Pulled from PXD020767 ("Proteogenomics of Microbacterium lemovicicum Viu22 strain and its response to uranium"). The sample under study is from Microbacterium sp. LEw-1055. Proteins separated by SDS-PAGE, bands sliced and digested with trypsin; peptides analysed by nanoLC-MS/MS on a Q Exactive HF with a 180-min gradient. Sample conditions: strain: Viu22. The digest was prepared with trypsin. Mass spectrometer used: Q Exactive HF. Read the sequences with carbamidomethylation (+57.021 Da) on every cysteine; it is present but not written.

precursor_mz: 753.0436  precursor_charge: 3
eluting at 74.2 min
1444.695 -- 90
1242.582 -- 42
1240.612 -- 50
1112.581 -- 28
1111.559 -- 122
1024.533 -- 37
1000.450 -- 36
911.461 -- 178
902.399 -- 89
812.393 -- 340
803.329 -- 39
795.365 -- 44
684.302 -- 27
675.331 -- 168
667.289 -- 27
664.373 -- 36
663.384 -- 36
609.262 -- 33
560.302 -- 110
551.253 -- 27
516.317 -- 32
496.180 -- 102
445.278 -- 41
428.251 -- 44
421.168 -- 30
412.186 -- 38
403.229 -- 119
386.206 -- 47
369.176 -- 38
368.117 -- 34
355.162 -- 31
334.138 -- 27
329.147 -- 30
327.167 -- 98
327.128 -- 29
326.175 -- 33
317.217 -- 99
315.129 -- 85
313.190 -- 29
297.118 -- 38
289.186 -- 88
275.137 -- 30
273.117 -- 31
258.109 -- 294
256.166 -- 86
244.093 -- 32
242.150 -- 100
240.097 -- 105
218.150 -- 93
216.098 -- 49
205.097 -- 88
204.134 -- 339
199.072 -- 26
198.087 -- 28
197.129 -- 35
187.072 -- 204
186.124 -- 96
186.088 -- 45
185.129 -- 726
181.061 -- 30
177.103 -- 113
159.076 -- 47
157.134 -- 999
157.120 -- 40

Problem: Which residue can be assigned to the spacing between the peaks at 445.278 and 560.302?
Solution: For a gap of 115.024, the match is aspartate (D), with residue mass 115.027.

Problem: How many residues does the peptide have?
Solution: It contains 22 residues.

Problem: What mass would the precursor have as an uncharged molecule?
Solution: Evaluating 3 × (m/z − 1.00728) gives 2256.109 Da.

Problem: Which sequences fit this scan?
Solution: ALAGEQSGVGFESLVHDDQIGK [0.99]

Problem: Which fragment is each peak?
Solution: 157.134 (a2), 185.129 (b2), 812.393 (y7), 204.134 (y2), 258.109 (internal EQ), 187.072 (internal GE), 911.461 (y8), 675.331 (y6), 1111.559 (y10), 177.103 (internal GF-CO), 560.302 (y5), 240.097 (internal EQ-H2O), 496.180 (internal HDDQ), 242.150 (internal QI), 317.217 (y3), 186.124 (y2-H2O), 1444.695 (y13), 205.097 (internal GF), 256.166 (b3), 315.129 (internal GEQ), 1240.612 (y11), 216.098 (internal QS), 159.076 (internal GE-CO), 795.365 (y7-NH3), 428.251 (y4-NH3), 445.278 (y4), 297.118 (internal GEQ-H2O), 1024.533 (y9), 244.093 (internal DQ), 273.117 (internal QSG), 313.190 (b4), 198.087 (internal QS-H2O), 334.138 (internal GFE)

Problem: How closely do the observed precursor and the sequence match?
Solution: m/z (calc) = 753.0414; error = +3.0 ppm.